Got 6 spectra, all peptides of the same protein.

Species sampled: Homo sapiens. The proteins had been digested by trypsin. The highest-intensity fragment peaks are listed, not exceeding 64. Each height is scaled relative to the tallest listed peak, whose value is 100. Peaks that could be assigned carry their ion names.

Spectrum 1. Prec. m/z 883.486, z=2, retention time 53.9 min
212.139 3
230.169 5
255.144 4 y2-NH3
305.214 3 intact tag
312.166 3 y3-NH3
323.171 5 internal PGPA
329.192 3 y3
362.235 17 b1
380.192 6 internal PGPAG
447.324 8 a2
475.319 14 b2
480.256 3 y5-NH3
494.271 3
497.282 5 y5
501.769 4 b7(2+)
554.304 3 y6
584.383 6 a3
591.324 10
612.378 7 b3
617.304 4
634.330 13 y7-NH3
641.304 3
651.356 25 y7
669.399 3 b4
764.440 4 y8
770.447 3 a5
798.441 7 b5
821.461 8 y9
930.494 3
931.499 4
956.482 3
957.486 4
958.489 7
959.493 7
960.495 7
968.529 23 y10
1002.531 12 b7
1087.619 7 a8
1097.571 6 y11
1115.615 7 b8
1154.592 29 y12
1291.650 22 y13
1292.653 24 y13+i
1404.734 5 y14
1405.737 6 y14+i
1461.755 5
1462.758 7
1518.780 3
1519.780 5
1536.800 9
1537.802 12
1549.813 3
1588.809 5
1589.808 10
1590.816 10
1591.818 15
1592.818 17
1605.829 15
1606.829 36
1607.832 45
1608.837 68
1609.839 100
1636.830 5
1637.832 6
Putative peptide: (tmtpro)-GLHGEFGLPGPAGPR (near certain, 99%)

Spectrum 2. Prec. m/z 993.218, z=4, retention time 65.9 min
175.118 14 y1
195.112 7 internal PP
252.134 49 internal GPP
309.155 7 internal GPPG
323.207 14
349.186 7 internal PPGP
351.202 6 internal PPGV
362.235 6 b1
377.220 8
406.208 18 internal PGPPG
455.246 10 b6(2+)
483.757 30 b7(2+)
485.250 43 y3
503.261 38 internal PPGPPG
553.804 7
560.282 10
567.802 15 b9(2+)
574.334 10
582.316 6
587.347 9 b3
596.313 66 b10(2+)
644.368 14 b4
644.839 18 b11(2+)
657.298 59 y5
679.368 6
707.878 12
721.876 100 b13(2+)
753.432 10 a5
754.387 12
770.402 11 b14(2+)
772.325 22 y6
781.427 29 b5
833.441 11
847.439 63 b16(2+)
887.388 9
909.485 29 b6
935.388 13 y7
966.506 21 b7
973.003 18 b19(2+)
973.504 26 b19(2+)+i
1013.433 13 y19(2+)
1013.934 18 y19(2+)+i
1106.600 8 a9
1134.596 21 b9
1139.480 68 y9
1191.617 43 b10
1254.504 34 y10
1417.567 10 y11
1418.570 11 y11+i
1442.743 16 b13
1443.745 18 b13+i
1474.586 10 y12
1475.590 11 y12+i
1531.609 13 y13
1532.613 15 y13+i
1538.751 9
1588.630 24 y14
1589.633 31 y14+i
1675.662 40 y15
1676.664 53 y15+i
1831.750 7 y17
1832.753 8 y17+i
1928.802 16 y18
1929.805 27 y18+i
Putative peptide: (tmtpro)-GPQGHQGPAGPPGPPGPPGPPGVSGGGYDFGYDGDFYR (near certain, 99%)

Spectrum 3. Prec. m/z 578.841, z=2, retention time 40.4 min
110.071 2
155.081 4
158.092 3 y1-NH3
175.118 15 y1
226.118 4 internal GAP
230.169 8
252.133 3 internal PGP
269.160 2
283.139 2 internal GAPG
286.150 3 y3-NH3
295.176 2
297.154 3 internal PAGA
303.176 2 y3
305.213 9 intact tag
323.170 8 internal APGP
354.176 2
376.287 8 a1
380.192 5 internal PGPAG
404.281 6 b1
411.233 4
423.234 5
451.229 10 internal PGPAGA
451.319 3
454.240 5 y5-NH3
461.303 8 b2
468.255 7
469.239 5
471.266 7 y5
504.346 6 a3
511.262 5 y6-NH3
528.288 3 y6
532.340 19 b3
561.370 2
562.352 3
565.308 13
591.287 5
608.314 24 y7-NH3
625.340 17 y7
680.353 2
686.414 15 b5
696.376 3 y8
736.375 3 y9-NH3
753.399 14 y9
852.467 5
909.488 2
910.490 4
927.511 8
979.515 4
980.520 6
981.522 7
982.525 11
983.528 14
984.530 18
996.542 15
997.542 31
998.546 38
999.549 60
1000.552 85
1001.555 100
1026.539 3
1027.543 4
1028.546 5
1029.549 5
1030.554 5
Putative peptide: (tmtpro)-VGAPGPAGAR (near certain, 99%)

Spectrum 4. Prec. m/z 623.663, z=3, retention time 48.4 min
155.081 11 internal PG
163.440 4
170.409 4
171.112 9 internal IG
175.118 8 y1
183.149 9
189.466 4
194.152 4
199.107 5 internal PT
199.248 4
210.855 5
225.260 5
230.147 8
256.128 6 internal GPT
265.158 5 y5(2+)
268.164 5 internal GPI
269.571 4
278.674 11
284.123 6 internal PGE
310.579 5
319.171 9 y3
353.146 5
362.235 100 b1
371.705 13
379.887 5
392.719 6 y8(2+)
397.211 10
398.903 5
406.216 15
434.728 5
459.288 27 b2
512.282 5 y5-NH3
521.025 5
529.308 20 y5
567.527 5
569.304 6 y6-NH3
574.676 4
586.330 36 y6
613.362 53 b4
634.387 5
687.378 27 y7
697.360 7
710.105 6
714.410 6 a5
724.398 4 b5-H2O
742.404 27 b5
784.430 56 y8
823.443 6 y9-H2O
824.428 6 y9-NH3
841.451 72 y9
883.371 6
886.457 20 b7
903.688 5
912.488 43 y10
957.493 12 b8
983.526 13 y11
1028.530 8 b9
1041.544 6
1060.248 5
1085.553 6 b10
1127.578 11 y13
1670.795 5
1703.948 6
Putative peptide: (tmtpro)-GPPGESGAAGPTGPIGSR (near certain, 99%)

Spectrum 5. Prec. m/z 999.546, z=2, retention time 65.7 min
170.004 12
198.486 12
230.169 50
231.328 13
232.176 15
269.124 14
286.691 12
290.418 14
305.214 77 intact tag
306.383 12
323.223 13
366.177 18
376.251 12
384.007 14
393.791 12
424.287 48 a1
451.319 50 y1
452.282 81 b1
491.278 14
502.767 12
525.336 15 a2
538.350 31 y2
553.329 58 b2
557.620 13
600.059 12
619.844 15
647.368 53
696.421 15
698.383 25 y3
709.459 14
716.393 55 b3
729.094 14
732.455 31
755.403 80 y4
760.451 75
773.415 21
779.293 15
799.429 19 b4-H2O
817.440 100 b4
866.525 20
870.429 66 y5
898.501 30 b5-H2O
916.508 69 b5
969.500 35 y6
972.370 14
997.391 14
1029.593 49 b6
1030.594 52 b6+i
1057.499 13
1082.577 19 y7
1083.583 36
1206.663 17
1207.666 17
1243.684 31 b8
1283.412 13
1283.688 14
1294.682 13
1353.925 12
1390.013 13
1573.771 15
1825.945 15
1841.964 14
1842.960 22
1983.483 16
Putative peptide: (tmtpro)-FTYTVLVDGC(cam)SK(tmtpro) (near certain, 99%)

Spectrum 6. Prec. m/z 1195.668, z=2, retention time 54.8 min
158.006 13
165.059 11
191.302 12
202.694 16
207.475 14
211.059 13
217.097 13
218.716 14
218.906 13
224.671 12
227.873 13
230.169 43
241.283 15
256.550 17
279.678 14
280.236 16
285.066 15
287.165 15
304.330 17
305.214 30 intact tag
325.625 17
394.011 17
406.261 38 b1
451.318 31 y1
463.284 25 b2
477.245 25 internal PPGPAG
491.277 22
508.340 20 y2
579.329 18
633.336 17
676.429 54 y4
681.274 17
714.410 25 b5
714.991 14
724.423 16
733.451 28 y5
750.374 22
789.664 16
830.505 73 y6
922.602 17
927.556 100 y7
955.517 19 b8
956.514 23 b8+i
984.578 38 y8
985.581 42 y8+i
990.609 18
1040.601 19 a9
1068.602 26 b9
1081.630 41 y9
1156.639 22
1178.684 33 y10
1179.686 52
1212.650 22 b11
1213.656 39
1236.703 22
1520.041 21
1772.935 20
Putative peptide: (tmtpro)-TGPPGPSGISGPPGPPGPAGK(tmtpro) (near certain, 99%)

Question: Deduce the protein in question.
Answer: Collagen alpha-2(I) chain (COL1A2, P08123).

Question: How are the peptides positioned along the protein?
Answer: VGAPGPAGAR (225-234), GLHGEFGLPGPAGPR (574-588), GPPGESGAAGPTGPIGSR (592-609), TGPPGPSGISGPPGPPGPAGK (795-815), GPQGHQGPAGPPGPPGPPGPPGVSGGGYDFGYDGDFYR (1081-1118), FTYTVLVDGCSK (1308-1319).

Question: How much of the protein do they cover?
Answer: 114 of 1366 residues (8%).